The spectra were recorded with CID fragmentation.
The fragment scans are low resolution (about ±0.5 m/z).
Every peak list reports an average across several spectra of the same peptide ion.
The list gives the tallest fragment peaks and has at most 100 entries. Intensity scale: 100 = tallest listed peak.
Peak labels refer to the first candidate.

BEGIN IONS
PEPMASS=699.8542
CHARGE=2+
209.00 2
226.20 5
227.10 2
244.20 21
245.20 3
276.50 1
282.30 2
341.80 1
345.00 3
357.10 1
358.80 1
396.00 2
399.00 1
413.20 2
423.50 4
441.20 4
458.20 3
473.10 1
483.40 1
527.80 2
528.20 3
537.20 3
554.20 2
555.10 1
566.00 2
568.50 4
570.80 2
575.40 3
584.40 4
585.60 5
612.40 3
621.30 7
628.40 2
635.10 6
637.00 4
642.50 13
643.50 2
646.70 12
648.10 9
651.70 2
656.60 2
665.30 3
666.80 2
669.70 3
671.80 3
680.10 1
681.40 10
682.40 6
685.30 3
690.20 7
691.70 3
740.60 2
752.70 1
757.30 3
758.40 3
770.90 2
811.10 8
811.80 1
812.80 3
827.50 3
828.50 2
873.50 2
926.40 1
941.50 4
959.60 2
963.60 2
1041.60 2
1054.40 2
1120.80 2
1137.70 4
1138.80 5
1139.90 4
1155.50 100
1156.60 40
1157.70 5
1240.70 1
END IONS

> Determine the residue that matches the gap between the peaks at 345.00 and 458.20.
A residue mass of 113.08, that of leucine or isoleucine (L/I), matches the observed gap of 113.20.

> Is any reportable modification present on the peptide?
Nope.

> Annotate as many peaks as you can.
226.20 [y2-H2O+]; 244.20 [y2+]; 345.00 [b4+]; 458.20 [b5+]; 642.50 [y5+]; 643.50 [y5+ iso1]; 757.30 [b8+]; 827.50 [y7+]; 828.50 [y7+ iso1]; 941.50 [y8+]; 1155.50 [b11+]; 1156.60 [b11+ iso1]

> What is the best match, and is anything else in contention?
ASADINGKPWDPK, probability 99%

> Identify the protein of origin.
Formate dehydrogenase, nitrate-inducible, major subunit (fdnG, P24183), residues 782 to 794.

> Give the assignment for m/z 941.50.
At m/z 941.50: y8+, corresponding to the last 8 residues (NGKPWDPK), charge 1+.